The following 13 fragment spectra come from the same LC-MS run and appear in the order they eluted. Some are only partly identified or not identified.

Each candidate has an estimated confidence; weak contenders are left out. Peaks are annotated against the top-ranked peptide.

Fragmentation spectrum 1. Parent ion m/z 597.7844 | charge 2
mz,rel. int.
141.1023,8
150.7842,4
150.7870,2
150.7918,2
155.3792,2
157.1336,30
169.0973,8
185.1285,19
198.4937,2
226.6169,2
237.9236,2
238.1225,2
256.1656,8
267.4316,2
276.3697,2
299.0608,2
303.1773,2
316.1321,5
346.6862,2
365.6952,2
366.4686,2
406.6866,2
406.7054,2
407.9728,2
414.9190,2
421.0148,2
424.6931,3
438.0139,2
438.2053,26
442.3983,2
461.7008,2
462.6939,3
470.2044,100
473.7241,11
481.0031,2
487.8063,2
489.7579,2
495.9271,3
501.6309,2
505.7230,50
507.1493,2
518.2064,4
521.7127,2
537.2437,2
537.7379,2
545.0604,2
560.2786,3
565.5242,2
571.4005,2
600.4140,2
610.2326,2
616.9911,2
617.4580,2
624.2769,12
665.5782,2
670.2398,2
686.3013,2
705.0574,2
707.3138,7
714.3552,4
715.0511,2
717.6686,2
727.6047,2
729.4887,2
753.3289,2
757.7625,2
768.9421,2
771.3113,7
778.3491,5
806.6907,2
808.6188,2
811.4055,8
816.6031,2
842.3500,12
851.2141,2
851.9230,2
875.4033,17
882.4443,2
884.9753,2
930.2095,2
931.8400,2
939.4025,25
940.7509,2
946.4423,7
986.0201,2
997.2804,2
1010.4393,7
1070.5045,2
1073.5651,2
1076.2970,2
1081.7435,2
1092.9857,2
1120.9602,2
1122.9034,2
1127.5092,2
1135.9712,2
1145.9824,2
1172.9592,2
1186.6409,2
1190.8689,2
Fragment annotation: no ion series assigned
Proposed sequence: unidentified
Observed mass: 1193.554 Da

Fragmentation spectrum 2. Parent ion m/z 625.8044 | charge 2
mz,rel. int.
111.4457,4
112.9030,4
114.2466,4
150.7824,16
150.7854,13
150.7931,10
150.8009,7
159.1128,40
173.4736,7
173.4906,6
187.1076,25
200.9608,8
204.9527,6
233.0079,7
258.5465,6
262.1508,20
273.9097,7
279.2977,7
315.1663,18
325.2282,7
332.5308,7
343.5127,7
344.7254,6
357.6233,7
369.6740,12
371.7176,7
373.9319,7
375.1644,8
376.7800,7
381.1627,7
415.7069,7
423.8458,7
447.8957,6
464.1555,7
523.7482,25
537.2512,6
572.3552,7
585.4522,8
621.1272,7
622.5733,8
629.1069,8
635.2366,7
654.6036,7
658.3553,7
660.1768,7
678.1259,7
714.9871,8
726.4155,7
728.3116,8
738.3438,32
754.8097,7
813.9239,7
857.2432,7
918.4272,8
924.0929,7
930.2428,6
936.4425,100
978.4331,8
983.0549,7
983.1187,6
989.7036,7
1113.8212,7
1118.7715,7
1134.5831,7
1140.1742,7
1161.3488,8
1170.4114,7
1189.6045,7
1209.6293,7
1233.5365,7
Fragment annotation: no ion series assigned
Proposed sequence: no reliable match
Observed mass: 1249.594 Da

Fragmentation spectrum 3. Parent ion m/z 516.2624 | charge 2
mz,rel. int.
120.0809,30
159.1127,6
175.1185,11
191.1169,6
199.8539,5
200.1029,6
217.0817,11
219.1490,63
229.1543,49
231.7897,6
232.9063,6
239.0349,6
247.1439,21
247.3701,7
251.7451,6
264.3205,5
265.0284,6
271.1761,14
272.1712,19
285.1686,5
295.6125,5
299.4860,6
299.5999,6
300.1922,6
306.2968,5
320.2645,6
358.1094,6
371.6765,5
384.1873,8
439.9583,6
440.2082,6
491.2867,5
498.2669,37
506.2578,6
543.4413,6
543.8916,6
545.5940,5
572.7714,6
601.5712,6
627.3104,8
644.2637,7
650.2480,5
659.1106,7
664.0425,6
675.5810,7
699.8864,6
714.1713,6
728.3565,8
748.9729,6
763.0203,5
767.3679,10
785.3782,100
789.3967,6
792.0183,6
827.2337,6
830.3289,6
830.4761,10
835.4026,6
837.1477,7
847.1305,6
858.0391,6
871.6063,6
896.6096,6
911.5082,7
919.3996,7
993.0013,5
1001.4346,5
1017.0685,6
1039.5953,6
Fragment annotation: no ion series assigned
Proposed sequence: none found
Observed mass: 1030.510 Da

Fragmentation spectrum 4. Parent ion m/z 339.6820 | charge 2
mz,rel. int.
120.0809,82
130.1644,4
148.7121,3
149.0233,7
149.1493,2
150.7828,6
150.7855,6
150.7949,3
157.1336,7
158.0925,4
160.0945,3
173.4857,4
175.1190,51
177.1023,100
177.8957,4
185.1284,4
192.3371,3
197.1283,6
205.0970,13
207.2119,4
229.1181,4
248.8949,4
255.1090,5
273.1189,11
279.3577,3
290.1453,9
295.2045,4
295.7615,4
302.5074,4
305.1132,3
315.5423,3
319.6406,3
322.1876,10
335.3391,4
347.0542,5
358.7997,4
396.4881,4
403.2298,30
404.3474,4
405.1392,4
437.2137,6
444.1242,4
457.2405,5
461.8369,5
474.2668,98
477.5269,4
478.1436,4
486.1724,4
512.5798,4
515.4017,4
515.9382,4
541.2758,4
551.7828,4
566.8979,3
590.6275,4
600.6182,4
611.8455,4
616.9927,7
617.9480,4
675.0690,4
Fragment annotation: no ion series assigned
Proposed sequence: no confident match
Observed mass: 677.349 Da

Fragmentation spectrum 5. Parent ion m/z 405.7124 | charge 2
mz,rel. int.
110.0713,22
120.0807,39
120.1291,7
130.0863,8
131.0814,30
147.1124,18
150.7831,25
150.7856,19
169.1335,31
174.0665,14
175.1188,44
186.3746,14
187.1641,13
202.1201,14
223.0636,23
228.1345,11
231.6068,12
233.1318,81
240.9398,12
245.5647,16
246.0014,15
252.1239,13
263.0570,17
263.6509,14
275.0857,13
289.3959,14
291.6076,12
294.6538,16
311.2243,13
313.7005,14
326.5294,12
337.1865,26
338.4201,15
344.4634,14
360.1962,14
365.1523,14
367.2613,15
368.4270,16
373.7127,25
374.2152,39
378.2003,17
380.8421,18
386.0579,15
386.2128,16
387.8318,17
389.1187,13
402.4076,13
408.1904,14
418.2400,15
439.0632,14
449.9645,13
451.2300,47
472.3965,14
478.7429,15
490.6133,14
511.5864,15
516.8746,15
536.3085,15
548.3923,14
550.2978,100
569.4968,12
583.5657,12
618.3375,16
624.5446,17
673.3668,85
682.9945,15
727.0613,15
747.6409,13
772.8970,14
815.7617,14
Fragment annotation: no ion series assigned
Proposed sequence: unassigned
Observed mass: 809.410 Da

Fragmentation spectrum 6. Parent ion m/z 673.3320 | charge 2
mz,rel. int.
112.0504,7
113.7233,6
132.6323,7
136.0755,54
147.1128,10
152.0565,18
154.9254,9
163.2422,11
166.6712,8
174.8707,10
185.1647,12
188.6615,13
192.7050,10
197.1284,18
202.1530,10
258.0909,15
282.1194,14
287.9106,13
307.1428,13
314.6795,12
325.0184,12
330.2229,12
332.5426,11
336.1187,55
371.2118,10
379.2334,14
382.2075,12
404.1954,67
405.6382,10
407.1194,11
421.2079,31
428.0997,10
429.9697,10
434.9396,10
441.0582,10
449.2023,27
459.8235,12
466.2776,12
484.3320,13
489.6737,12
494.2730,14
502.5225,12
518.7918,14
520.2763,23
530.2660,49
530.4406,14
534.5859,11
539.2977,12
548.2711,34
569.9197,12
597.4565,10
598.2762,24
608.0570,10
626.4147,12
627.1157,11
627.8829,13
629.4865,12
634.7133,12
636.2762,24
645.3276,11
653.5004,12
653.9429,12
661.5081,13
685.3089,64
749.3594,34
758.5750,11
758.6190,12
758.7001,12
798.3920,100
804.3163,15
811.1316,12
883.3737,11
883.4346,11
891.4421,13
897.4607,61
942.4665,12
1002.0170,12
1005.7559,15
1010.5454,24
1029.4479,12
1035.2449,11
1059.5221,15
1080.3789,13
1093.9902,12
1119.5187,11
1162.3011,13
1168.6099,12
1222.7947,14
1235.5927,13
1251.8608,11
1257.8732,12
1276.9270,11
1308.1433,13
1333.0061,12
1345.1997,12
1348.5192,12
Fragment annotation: no ion series assigned
Proposed sequence: no peptide assigned
Observed mass: 1344.649 Da

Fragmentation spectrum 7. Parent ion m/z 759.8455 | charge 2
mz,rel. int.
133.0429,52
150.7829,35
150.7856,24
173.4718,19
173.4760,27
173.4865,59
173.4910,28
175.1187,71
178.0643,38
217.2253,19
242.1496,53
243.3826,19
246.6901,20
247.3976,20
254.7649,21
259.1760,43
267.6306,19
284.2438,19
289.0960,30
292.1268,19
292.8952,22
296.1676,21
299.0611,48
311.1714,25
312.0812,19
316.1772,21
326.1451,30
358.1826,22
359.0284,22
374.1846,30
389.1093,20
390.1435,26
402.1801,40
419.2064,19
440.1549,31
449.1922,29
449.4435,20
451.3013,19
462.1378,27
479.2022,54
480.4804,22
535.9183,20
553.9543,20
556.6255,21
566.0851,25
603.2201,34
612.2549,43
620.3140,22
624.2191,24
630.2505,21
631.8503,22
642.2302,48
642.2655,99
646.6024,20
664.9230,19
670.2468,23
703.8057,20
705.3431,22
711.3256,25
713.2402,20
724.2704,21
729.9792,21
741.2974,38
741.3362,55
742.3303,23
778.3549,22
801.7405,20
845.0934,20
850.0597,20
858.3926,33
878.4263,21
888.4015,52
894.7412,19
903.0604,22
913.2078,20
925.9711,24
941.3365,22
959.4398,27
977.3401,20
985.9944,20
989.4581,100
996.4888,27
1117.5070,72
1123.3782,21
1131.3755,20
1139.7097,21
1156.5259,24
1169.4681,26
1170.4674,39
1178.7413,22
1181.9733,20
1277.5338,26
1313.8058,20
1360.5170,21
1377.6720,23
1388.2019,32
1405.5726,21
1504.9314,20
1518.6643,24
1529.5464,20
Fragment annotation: no ion series assigned
Proposed sequence: no reliable match
Observed mass: 1517.676 Da

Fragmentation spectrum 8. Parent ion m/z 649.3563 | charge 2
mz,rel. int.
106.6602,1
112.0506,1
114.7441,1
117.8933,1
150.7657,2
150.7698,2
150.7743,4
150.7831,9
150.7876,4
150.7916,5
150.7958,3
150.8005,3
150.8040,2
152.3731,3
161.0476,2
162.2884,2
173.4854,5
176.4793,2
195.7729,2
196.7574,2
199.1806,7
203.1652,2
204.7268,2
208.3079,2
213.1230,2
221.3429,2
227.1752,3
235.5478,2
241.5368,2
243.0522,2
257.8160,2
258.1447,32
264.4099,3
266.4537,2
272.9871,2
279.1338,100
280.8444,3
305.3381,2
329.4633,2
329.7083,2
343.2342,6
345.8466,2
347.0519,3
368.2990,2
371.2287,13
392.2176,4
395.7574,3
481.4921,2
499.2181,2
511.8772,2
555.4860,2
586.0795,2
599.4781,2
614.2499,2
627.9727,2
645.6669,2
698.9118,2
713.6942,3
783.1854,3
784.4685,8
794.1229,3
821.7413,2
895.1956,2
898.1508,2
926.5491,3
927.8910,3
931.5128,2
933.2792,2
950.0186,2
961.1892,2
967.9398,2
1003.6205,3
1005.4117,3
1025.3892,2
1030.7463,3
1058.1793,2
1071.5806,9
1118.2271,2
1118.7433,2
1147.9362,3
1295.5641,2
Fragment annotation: no ion series assigned
Proposed sequence: no reliable match
Observed mass: 1296.698 Da

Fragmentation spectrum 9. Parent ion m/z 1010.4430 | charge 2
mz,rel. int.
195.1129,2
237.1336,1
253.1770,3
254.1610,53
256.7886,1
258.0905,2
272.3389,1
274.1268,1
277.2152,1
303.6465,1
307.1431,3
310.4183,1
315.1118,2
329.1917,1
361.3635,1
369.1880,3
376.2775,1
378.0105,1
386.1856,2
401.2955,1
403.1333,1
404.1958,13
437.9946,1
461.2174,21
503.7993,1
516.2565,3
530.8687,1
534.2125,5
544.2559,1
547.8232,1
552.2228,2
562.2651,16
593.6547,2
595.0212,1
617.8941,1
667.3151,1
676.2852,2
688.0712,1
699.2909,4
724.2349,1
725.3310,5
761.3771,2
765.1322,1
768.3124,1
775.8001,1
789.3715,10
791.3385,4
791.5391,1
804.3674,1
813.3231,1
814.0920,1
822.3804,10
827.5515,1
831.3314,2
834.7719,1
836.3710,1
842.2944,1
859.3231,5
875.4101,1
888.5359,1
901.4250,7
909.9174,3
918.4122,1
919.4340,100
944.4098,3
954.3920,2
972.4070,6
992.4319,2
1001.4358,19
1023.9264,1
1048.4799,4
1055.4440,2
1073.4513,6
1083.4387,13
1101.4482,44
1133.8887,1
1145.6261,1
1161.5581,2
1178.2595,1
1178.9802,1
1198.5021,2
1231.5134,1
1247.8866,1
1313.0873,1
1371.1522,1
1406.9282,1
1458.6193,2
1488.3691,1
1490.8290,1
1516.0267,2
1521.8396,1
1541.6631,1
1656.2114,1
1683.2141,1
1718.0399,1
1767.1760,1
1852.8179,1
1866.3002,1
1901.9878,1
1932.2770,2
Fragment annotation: no ion series assigned
Proposed sequence: no reliable match
Observed mass: 2018.871 Da

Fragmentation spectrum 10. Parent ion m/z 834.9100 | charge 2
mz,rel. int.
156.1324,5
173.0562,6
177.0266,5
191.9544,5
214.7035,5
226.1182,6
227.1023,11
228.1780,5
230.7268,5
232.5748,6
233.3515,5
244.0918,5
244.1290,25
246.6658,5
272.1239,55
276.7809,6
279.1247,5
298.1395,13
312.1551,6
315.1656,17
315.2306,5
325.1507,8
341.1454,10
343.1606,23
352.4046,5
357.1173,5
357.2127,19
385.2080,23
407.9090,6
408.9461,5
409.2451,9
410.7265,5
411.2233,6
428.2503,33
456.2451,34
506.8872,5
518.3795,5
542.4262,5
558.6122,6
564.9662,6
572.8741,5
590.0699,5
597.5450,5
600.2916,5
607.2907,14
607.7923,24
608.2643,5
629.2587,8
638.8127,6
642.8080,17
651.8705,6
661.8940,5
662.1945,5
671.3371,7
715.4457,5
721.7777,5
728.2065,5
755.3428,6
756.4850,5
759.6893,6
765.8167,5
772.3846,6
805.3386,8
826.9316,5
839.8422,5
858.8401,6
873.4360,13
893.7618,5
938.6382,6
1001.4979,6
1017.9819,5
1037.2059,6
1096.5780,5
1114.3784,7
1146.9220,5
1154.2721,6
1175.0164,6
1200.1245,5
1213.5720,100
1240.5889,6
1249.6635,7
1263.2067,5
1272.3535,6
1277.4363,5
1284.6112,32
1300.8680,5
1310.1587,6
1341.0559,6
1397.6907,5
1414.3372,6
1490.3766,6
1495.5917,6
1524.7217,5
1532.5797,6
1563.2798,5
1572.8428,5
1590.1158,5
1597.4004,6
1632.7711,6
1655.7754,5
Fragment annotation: no ion series assigned
Proposed sequence: unassigned
Observed mass: 1667.805 Da

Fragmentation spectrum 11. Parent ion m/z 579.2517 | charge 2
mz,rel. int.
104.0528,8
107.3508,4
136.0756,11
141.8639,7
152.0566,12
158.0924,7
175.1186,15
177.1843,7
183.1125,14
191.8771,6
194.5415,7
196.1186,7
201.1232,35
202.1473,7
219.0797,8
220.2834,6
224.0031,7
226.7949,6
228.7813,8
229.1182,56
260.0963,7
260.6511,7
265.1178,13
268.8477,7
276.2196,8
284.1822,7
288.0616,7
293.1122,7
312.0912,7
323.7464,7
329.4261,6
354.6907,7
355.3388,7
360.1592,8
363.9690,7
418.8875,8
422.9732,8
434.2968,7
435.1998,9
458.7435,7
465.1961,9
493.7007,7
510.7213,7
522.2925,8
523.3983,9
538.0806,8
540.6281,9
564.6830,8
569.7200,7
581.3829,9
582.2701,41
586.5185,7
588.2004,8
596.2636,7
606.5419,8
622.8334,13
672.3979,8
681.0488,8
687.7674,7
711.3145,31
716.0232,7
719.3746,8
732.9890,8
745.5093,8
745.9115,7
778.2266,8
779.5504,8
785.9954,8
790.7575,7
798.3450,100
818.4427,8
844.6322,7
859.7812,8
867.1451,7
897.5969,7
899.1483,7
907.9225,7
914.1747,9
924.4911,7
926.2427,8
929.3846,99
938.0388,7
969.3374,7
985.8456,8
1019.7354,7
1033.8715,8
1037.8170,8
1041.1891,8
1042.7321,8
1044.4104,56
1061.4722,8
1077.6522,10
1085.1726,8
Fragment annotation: no ion series assigned
Proposed sequence: not identified
Observed mass: 1156.489 Da

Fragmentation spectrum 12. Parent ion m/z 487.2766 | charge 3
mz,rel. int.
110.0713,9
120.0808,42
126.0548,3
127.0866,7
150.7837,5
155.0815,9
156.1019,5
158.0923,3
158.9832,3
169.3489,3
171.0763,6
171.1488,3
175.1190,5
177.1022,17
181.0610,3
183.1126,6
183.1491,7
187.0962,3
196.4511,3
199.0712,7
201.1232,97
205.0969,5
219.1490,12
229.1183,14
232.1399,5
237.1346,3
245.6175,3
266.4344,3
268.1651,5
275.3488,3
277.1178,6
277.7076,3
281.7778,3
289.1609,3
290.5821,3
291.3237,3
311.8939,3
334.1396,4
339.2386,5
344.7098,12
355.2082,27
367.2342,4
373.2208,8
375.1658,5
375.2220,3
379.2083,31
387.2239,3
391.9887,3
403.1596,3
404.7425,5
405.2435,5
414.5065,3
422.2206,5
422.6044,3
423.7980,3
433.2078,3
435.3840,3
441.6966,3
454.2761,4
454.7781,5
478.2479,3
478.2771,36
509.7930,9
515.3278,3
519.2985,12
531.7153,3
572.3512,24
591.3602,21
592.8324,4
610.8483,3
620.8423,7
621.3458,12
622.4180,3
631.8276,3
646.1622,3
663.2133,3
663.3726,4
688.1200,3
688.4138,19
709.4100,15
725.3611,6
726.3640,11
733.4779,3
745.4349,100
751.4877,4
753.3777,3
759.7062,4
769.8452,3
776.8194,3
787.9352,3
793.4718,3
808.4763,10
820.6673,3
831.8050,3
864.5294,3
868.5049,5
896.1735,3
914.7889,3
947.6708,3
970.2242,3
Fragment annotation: no ion series assigned
Proposed sequence: unidentified
Observed mass: 1458.808 Da

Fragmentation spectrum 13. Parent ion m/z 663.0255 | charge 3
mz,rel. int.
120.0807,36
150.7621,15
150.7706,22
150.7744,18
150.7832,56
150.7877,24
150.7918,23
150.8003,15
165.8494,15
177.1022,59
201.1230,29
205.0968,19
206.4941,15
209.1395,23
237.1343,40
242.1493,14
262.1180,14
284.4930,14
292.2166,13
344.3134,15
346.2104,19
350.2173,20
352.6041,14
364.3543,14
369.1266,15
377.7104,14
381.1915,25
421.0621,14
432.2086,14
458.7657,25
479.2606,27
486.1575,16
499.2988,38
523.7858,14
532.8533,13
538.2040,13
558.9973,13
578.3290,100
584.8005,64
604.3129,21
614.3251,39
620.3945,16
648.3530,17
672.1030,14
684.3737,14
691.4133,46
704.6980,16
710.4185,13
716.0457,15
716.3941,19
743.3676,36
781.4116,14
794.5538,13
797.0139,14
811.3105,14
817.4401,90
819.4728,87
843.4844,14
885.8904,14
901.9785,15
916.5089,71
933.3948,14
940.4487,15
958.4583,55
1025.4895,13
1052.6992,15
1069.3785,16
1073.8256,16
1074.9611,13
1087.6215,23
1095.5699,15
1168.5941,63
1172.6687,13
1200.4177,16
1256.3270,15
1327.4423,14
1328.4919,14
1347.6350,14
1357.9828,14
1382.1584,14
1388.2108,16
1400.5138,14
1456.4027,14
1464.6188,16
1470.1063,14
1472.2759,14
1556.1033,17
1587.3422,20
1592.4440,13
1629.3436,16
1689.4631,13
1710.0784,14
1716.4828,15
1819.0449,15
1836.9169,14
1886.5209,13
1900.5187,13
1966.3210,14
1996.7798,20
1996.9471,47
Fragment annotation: no ion series assigned
Proposed sequence: no confident match
Observed mass: 1986.055 Da

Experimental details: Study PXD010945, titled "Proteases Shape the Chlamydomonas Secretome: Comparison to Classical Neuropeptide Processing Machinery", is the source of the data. The sample is from Chlamydomonas reinhardtii. Experimental condition: material: soluble secretome of mating gametes; extract: SDS-PAGE gel slice, tryptic digest. Proteins were proteolysed with trypsin. Recorded on Orbitrap Fusion.